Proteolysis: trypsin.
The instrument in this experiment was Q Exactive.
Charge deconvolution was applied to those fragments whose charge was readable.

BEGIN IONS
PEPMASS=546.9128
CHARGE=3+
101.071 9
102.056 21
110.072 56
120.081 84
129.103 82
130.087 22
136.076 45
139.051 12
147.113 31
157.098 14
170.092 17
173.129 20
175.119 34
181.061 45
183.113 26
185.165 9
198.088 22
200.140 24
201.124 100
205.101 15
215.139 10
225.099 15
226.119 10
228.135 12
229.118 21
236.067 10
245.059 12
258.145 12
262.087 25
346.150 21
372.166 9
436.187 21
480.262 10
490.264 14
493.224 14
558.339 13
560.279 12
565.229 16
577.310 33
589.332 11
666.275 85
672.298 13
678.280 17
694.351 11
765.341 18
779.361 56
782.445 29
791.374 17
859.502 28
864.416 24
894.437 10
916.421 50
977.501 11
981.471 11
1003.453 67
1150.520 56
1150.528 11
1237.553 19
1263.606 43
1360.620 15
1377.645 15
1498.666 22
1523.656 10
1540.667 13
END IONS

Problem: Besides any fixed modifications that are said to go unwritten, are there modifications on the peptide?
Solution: Yes, namely oxidation on M2 and carbamidomethylation on C11.

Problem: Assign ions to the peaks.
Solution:
ion	m/z
immonium E	102.056
immonium H	110.072
immonium F	120.081
y1-H2O	129.103
y1-NH3	130.087
y1	147.113
b2-CH4SO	198.088
NL-CO internal	200.140
IT internal	215.139
SH internal	225.099
NL internal	228.135
b2-NH3	245.059
y2-H2O	258.145
b2	262.087
FSH internal	372.166
y3	436.187
y8-H2O 2+	493.224
y4	565.229
y5	666.275
y6	779.361
y7	916.421
y8	1003.453
y9	1150.520
y10	1263.606
y11-NH3	1360.620
y11	1377.645

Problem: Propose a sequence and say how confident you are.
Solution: NM(+15.99)NLFSHITEC(+57.02)EK
Estimated confidence: 0.99

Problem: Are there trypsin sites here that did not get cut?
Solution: No site was missed.